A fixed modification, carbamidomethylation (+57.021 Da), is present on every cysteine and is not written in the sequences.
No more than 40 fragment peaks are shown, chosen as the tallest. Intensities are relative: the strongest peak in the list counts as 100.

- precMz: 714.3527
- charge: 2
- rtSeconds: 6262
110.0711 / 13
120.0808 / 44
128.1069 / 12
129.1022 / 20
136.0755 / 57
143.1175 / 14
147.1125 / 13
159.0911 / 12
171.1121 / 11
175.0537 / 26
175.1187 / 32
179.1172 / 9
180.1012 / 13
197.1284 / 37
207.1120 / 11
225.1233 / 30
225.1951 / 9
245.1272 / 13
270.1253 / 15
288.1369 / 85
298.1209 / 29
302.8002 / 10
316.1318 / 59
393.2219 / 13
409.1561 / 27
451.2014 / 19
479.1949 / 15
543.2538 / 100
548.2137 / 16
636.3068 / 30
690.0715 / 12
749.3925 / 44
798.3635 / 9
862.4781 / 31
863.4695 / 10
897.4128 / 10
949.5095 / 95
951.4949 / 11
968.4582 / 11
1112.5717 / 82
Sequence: [Acetyl]-CLYSLINEAFR [medium, 70%]
Measured neutral mass: 1426.691 Da
Annotated peaks:
949.5095 y8
288.1369 a2
1112.5717 y9
316.1318 b2
136.0755 immonium Y
749.3925 y6
120.0808 immonium F
175.1187 y1
862.4781 y7
636.3068 y5
298.1209 b2-H2O
175.0537 a1
451.2014 a3
548.2137 b4-H2O
479.1949 b3
393.2219 y3

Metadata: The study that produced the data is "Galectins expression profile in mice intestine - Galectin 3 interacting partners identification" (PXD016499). The analysed material came from Mus musculus. Sample conditions: strain: C57BL/6; material: jejunum enterocytes. Protease used: trypsin. MS2 fragmentation method: HCD.